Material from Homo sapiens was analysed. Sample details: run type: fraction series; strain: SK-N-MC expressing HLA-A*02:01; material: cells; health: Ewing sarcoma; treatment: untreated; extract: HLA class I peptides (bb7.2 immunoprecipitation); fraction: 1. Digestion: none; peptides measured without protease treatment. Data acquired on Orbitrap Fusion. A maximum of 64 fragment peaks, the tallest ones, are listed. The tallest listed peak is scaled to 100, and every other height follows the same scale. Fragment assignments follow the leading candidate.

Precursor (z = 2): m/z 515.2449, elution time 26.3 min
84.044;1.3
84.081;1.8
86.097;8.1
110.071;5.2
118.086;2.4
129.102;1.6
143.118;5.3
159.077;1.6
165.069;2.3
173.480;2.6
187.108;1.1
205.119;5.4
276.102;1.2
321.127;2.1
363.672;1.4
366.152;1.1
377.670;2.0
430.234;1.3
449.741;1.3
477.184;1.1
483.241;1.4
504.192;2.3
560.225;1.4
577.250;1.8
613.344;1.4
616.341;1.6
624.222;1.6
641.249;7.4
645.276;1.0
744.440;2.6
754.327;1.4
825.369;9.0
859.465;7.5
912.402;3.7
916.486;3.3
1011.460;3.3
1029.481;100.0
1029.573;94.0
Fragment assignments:
y(1) 118.086
y(2) 205.119
b(2) 276.102
b(4) 504.192
b(5) 641.249
b(5)^2 321.127
b(6) 754.327
b(6)^2 377.670
b(7) 825.369
b(8) 912.402
y(2)-18 187.108
b(5)-64 577.250
b(5)-17 624.222
precursor 1029.481
Q-17 immonium 84.044
L/I immonium 86.097
H immonium 110.071
Plausible peptides:
  M[Oxidation]QNNHIASV | near certain
Calculated mass: 1028.4709 Da
Intensity explained: 53%
Backbone bonds with an ion: 6 of 8
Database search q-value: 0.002
Neutral mass: 1028.475 Da
Order not shown by the fragments: M1-Q2